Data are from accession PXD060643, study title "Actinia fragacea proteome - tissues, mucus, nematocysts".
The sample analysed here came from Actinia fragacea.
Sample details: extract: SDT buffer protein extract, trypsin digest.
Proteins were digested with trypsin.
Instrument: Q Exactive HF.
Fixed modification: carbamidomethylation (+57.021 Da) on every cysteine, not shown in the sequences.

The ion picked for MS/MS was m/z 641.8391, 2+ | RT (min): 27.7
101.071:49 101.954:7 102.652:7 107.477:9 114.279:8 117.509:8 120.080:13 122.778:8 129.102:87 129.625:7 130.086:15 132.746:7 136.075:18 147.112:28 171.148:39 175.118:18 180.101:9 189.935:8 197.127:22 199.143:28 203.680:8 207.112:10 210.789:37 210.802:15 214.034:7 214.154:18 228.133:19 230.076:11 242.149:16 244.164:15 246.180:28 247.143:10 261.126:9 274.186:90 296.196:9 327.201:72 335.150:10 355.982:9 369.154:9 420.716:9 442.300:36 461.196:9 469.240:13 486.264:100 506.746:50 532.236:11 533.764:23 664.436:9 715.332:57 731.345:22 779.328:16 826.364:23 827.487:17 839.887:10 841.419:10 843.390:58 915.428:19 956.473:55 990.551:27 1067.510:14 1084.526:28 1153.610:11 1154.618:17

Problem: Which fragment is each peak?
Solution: 101.071 Q immonium | 171.148 a2 | 175.118 y1 | 199.143 b2 | 214.154 internal QL-CO | 228.133 internal VQ | 230.076 internal GGD | 242.149 internal QL | 274.186 y2 | 327.201 b3 | 469.240 y4-NH3 | 486.264 y4 | 533.764 y10-H2O++ | 715.332 y7 | 826.364 y8-NH3 | 843.390 y8 | 956.473 y9 | 1067.510 y10-NH3 | 1084.526 y10

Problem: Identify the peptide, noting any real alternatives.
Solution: VVQLQGGDPDVR
Certainty: near certain
Other possibilities: none